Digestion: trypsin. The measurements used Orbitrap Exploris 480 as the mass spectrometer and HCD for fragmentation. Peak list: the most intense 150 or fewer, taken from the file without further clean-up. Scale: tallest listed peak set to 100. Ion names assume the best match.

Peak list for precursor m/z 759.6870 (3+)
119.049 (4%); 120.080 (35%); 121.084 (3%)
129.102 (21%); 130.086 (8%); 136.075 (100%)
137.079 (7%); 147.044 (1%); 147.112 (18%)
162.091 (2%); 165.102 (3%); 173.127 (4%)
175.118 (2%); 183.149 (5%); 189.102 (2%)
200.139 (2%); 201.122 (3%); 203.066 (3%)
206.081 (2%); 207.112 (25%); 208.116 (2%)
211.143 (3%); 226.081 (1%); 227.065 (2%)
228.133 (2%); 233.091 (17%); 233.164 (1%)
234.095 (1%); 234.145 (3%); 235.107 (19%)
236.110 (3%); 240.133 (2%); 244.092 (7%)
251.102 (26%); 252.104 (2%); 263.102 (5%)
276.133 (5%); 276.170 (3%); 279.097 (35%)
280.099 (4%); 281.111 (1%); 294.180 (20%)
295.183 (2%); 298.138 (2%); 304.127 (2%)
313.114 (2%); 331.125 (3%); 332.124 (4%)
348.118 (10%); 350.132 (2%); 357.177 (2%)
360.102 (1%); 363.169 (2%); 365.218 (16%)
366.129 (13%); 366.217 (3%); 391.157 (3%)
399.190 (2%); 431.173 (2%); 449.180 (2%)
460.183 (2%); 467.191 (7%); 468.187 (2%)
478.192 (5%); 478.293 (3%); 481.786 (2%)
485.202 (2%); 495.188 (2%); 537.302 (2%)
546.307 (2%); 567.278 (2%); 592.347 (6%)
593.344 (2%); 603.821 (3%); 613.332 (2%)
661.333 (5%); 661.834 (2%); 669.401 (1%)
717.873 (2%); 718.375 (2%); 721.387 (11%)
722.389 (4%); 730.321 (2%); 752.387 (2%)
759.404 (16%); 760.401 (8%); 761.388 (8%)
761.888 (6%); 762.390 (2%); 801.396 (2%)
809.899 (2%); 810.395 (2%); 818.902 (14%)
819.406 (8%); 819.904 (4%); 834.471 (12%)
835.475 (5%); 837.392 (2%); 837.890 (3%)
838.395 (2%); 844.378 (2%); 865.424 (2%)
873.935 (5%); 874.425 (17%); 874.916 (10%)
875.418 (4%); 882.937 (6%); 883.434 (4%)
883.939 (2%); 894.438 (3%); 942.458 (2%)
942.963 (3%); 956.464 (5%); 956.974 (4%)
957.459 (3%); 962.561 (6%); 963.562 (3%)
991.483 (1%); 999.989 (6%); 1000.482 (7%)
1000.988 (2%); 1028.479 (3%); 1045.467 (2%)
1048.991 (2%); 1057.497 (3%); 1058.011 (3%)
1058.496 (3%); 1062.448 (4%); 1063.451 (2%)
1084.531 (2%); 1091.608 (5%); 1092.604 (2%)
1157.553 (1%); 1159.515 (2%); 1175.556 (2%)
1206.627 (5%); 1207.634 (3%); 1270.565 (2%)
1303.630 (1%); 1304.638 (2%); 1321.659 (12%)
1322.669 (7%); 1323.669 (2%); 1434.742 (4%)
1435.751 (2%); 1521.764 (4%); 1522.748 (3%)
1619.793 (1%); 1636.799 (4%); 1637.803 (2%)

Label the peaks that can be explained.
147.112 y1, 294.180 y2, 365.218 y3, 592.347 y5, 721.387 y6, 834.471 y7, 962.561 y8, 481.786 y8^2, 1091.608 y9, 546.307 y9^2, 1206.627 y10, 603.821 y10^2, 1321.659 y11, 661.333 y11^2, 1434.742 y12, 717.873 y12^2, 1521.764 y13, 761.388 y13^2, 1636.799 y14, 818.902 y14^2, 882.937 y15^2, 956.464 y16^2, 999.989 y17^2, 1057.497 y18^2, 279.097 b2, 366.129 b3, 129.102 y1-H2O, 130.086 y1-NH3, 276.170 y2-H2O, 537.302 y9-H2O^2, 1304.638 y11-NH3, 752.387 y13-H2O^2, 1619.793 y14-NH3, 809.899 y14-H2O^2, 873.935 y15-H2O^2, 874.425 y15-NH3^2, 1048.991 y18-NH3^2, 348.118 b3-H2O, 495.188 b4-H2O, 251.102 a2, 173.127 int. SI-CO, 200.139 int. NI-CO, 201.122 int. SI, 203.066 int. DS, 207.112 int. SF-CO, 228.133 int. NI, 235.107 int. SF, 244.092 int. QD, 276.133 int. FQ, 313.114 int. QDS-H2O, 331.125 int. QDS, 332.124 int. DSF-H2O, 350.132 int. DSF, 357.177 int. IEN, 360.102 int. DDE, 391.157 int. FQD, 431.173 int. DSID, 478.192 int. DSFQ, 120.080 immonium F, 136.075 immonium Y, 121.084 immonium F+i, 137.079 immonium Y+i, 208.116 int. SF-CO+i, 236.110 int. SF+i, 252.104 a2+i, 280.099 b2+i, 295.183 y2+i, 366.217 y3+i, 661.834 y11^2+i, 718.375 y12^2+i, 722.389 y6+i, 761.888 y13^2+i, 762.390 y13^2+2i, 810.395 y14-H2O^2+i, 819.406 y14^2+i, 819.904 y14^2+2i, 835.475 y7+i, 883.434 y15^2+i, 883.939 y15^2+2i, 963.562 y8+i, 1000.482 y17^2+i, 1000.988 y17^2+2i, 1092.604 y9+i, 1207.634 y10+i, 1322.669 y11+i, 1323.669 y11+2i, 1435.751 y12+i, 1637.803 y14+i

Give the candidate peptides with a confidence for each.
{"YDSFQDSIDDEKIENIAFK": 0.99}

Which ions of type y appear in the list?
y1, y2, y3, y5, y6, y7, y8, y9, y10, y11, y12, y13, y14, y15, y16, y17 and y18.

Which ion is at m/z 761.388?
Peak at m/z 761.388, assigned y13^2: the last 13 residues (SIDDEKIENIAFK), charge 2+.

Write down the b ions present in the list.
b2 and b3.

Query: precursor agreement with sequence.
Using the theoretical m/z of 759.6901, one obtains an error of -4.1 ppm.